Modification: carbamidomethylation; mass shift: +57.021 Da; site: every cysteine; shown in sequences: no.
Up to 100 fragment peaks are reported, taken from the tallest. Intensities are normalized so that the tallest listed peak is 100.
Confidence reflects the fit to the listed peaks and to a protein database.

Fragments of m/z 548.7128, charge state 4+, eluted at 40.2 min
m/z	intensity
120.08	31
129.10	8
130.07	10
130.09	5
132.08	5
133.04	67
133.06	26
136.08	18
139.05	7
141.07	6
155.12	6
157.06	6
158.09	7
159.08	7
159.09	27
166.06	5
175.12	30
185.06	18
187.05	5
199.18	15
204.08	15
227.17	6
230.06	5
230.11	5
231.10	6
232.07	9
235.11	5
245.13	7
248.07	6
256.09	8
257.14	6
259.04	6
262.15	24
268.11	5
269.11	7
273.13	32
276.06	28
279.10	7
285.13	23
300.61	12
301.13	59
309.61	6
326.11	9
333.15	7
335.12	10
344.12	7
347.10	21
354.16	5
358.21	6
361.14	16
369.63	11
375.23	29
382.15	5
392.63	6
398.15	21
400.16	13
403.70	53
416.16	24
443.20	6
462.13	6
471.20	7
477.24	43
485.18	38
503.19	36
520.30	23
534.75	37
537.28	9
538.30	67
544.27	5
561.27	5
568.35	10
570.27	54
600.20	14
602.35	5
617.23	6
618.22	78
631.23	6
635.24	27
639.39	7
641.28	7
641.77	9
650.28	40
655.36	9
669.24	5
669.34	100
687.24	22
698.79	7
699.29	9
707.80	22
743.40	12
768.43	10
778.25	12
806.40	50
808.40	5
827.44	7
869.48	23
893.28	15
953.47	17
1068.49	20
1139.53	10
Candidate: HYDSDCDCADFHMYLSR
Confidence: high
Monoisotopic mass: 2190.8194 Da | Bond coverage: 15 of 16 | Observed mass: 2190.822 Da | Order not fixed by the main ion series: H1-Y2
Fragment ions:
imm(F)	120.08
imm(C(cam))	133.04
imm(Y)	136.08
y1-NH3+	158.09
y1+	175.12
internal CA-CO	204.08
internal CA	232.07
y2-NH3+	245.13
internal DC-CO	248.07
internal FH-CO	257.14
y2+	262.15
internal HM	269.11
a2+	273.13
internal DC	276.06
internal YD	279.10
internal FH	285.13
b5-H2O++	300.61
b2+	301.13
b5++	309.61
internal DCA	347.10
y3-NH3+	358.21
y3+	375.23
b3-H2O+	398.15
internal DFH	400.16
y6++	403.70
b3+	416.16
internal DCAD	462.13
internal ADFH	471.20
y7++	477.24
b4-H2O+	485.18
b4+	503.19
y8++	534.75
y4+	538.30
y9-H2O++	561.27
y9++	570.27
b5-H2O+	600.20
b5+	618.22
y10-H2O++	641.28
y10-NH3++	641.77
y10++	650.28
y5+	669.34
y11-H2O++	698.79
y11-NH3++	699.29
y11++	707.80
b6+	778.25
y6+	806.40
b7+	893.28
y7+	953.47
y8+	1068.49
y9+	1139.53

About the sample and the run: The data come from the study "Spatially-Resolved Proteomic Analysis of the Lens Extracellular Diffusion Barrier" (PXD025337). The sample originates from Bos taurus. Recorded for this sample: material: lens cortex (laser capture microdissected). Peptides were produced with trypsin as the protease. Run on Q Exactive Plus, fragmented with HCD.